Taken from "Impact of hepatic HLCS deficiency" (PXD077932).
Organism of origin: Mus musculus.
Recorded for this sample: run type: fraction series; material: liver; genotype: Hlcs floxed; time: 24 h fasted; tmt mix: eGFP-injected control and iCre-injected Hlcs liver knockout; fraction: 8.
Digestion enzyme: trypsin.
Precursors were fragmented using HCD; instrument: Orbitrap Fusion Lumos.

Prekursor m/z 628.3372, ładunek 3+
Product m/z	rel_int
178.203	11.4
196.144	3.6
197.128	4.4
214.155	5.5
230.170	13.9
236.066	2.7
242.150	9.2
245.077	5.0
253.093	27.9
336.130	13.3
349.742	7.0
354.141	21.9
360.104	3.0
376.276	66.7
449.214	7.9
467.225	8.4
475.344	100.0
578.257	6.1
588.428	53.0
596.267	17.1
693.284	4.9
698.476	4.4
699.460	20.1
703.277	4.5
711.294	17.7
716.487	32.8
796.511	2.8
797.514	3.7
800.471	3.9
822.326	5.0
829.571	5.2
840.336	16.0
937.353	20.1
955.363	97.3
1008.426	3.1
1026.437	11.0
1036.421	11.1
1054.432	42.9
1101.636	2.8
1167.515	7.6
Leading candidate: DHTLEDEDVIQIVK[TMT6plex], 0.99
Mods: a TMT 6/10/11-plex tag on K14
Molecular formula: C79[13C]4H136N19[15N]O29
Monoisotopic mass: 1881.9887 Da
Precursor error: +0.6 ppm
Order not fixed by the main ion series: D1-H2
Matched peaks:
y(1) 376.276
y(2) 475.344
y(3) 588.428
y(4) 716.487
y(5) 829.571
b(2) 253.093
b(3) 354.141
b(4) 467.225
b(5) 596.267
b(6) 711.294
b(7) 840.336
b(8) 955.363
b(9) 1054.432
b(10) 1167.515
y(4)-H2O 698.476
y(4)-NH3 699.460
b(3)-H2O 336.130
b(4)-H2O 449.214
b(5)-H2O 578.257
b(6)-H2O 693.284
b(7)-H2O 822.326
b(8)-H2O 937.353
b(9)-H2O 1036.421
a(9) 1026.437
IQ-CO internal 214.155
IQ internal 242.150
ED internal 245.077
DED internal 360.104
cleaved tag 230.170